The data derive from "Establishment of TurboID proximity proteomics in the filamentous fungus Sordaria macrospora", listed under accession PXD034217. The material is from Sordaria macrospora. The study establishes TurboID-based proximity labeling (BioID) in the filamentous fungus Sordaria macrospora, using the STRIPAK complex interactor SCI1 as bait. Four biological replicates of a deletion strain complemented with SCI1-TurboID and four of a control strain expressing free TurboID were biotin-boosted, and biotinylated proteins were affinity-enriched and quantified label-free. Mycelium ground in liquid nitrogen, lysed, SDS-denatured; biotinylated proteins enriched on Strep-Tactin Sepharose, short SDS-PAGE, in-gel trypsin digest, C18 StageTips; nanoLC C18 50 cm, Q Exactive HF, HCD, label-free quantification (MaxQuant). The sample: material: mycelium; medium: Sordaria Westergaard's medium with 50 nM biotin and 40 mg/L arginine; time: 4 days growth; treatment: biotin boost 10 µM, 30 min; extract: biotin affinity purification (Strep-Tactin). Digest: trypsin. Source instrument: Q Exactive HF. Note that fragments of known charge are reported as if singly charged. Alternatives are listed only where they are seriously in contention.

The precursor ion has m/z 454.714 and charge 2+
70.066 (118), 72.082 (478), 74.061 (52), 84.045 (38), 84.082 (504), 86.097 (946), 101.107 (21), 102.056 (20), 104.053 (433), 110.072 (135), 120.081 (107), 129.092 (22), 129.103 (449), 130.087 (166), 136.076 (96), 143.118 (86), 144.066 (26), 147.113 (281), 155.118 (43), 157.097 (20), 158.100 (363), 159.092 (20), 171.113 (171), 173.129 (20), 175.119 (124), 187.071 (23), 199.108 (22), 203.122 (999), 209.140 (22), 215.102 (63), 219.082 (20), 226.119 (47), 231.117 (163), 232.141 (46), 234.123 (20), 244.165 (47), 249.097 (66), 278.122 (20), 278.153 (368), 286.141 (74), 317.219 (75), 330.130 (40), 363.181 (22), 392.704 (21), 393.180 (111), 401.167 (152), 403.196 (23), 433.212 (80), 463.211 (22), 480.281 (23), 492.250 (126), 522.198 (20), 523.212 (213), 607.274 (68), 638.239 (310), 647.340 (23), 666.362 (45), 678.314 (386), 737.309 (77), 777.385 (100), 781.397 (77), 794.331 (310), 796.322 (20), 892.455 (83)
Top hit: MVADVDMK
Confidence in the match: 99%
Formula: C37H65N9O13S2; Backbone bonds with an ion: 7 of 7; Protein: Elongation factor 3 (SMACR_03040, A0A8S8ZNZ7); Organism: Sordaria macrospora; Order not shown by the fragments: none
Fragment matches: y1 +K 147.113; y2 +M 278.153; y3 +D 393.180; y4 +V 492.250; y5 +D 607.274; y6 +A 678.314; y7 +V 777.385; b2 +MV 231.117; y1-18 129.103; y1-17 130.087; a2 203.122; int(VA-28) 143.118; int(VA) 171.113; int(AD) 187.071; int(DV) 215.102; int(VAD) 286.141; int(DVD) 330.130; int(ADVD) 401.167; imm. V 72.082; imm. K-17 84.082; imm. K 101.107; imm. M 104.053